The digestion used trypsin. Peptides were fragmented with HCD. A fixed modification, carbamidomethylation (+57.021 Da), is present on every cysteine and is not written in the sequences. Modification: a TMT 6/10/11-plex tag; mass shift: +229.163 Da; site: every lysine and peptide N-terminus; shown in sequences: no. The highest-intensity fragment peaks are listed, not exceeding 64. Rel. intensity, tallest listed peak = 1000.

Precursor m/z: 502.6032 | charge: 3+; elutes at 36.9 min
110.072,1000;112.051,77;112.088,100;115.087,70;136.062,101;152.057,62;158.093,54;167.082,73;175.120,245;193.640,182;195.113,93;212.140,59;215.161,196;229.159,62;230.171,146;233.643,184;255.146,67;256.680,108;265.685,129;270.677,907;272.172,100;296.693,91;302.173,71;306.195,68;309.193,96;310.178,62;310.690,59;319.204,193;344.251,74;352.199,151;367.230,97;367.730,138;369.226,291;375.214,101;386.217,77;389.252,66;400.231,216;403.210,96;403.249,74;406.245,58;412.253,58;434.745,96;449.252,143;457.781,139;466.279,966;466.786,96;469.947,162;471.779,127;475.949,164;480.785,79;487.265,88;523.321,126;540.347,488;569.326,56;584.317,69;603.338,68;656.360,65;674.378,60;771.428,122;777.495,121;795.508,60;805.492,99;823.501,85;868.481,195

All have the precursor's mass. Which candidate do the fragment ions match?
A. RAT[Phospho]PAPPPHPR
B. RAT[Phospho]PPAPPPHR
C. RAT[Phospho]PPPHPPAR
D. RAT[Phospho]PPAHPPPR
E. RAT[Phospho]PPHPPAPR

(D)

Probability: 99%
Labelled peaks:
imm(H)	110.072
imm(R-NH3)	112.088
y1-NH3	158.093
y1	175.120
b1++	193.640
PP internal	195.113
b2++	229.159
cleaved tag	230.171
y4++	233.643
y2-NH3	255.146
b3-H3PO4++	270.677
y2	272.172
y5++	302.173
b4-H3PO4++	319.204
y3-NH3	352.199
b5-H3PO4++	367.730
y3	369.226
y7++	386.217
PPAH internal	403.210
b6-H3PO4++	403.249
y8++	434.745
y4-NH3	449.252
y4	466.279
parent-H3PO4+++	469.947
b7-H3PO4++	471.779
b3-H3PO4	540.347
y5	603.338
y6	674.378
y7	771.428
b6-H3PO4	805.492
y8	868.481